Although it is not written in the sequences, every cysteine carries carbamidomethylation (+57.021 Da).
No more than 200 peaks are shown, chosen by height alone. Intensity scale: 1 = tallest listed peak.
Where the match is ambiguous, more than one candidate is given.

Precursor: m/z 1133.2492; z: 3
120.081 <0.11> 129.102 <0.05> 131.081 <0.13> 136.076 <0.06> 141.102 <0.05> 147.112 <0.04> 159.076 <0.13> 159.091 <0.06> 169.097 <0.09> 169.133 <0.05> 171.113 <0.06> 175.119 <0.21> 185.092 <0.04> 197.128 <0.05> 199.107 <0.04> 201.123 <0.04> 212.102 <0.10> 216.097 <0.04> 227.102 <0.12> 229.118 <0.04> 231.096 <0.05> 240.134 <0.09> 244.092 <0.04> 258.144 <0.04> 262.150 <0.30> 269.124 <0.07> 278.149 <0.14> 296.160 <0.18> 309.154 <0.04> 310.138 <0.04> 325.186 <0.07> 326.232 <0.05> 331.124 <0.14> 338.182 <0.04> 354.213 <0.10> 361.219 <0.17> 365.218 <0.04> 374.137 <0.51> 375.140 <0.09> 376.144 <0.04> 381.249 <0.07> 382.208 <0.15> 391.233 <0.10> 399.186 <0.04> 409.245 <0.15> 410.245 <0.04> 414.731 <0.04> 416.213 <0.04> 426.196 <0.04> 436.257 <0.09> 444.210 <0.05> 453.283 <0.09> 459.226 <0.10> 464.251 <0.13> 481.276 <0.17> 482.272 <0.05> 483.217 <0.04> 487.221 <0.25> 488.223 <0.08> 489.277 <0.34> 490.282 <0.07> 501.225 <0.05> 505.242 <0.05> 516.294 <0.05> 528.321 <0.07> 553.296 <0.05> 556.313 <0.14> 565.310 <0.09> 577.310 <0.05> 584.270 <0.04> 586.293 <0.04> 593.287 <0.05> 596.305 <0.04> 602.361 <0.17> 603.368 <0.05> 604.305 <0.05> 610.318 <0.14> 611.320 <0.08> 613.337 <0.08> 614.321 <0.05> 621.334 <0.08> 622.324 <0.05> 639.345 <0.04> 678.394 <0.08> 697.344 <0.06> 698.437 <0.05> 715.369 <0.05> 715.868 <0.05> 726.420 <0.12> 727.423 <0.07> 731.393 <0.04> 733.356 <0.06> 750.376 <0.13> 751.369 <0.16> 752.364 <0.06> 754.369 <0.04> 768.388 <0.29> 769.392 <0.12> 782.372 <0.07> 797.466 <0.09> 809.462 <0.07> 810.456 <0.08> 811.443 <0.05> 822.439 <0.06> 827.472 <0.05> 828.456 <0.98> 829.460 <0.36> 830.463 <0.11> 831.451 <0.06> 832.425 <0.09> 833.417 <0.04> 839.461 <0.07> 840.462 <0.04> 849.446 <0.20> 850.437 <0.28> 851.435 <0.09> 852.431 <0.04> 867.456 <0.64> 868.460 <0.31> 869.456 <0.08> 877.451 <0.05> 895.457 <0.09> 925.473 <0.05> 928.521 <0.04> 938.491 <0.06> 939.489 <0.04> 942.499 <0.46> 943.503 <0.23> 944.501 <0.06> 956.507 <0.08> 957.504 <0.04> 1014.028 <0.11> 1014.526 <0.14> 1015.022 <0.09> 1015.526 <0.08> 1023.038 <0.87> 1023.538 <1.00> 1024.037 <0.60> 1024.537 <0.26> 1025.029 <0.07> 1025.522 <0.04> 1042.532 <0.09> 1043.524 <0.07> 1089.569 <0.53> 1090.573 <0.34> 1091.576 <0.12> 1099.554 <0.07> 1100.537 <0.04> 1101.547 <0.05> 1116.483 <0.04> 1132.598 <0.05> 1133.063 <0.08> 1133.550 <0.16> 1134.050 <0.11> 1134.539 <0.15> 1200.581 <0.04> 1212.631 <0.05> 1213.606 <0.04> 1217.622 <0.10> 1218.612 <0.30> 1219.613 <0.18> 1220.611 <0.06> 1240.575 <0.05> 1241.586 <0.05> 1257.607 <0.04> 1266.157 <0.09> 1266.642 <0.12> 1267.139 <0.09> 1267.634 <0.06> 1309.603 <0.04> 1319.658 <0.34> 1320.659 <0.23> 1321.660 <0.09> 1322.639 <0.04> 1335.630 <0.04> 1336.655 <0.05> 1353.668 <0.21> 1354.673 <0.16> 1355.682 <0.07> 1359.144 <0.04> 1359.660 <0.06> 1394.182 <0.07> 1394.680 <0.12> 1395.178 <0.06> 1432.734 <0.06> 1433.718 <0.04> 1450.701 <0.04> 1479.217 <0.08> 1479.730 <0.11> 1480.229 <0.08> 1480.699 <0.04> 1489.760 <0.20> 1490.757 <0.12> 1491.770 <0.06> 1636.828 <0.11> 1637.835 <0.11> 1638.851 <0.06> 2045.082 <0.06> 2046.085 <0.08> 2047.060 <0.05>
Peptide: GPNLVESAVPEM[Oxidation]IPPTLFGLTEFNPEIQVSR
ID confidence: 99%
Runners-up: n/a
Modifications: oxidation on M12
Chemical formula: C153H241N37O48S
Monoisotopic mass: 3396.7275 Da
Precursor mass error: -0.5 ppm
Order not shown by the fragments: G1-N3, E11-M12, P14-L17, P25-E26
Matched peaks: imm(F) 120.081, int SA-CO 131.081, int SA 159.076, int VP-CO 169.133, int AV 171.113, y1 175.119, int VP 197.128, int PT 199.107, int VE-CO 201.123, int PN 212.102, int PE 227.102, int VE 229.118, int TE 231.096, int SAV-H2O 240.134, int SAV 258.144, y2 262.150, b3 269.124, int PPT-H2O 278.149, int PPT 296.160, int PNL 325.186, a4 354.213, y3 361.219, int PEM[Oxidation] 374.137, int PEM[Oxidation] iso1 375.140, int PEM[Oxidation] iso2 376.144, b4 382.208, int IPPT 409.245, int IPPT iso1 410.245, y7^2 414.731, a5 453.283, b5-NH3 464.251, b5 481.276, int PEM[Oxidation]I 487.221, int PEM[Oxidation]I iso1 488.223, y4 489.277, y4 iso1 490.282, int PNLVE 553.296, int PPTLF 556.313, int PEM[Oxidation]IP 584.270, b6-NH3 593.287, y5 602.361, y5 iso1 603.368, b6 610.318, b6 iso1 611.320, int PPTLFG 613.337, b7 697.344, b8-H2O 750.376, b8 768.388, b8 iso1 769.392, y7 828.456, y7 iso1 829.460, y7 iso2 830.463, a9 839.461, a9 iso1 840.462, b9-H2O 849.446, b9-NH3 850.437, b9-NH3 iso1 851.435, b9-NH3 iso2 852.431, b9 867.456, b9 iso1 868.460, b9 iso2 869.456, y8-NH3 925.473, y8 942.499, y8 iso1 943.503, y8 iso2 944.501, y18-H2O^2 1014.028, y18-H2O^2 iso1 1014.526, y18-H2O^2 iso2 1015.022, y18-H2O^2 iso3 1015.526, y18^2 1023.038, y18^2 iso1 1023.538, y18^2 iso2 1024.037, y18^2 iso3 1024.537, y9 1089.569, y9 iso1 1090.573, y9 iso2 1091.576, y21^2 1217.622, y10 1218.612, y10 iso1 1219.613, y10 iso2 1220.611, b12 1240.575, b12 iso1 1241.586, y11 1319.658, y11 iso1 1320.659, y11 iso2 1321.660, b13-NH3 1336.655, b13 1353.668, b13 iso1 1354.673, b13 iso2 1355.682, y12 1432.734, y13 1489.760, y13 iso1 1490.757, y13 iso2 1491.770, y14 1636.828, y14 iso1 1637.835, y14 iso2 1638.851, y18 2045.082, y18 iso1 2046.085

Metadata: The origin of the sample is Homo sapiens. Proteins were cut into peptides with trypsin. The data were collected using HCD fragmentation.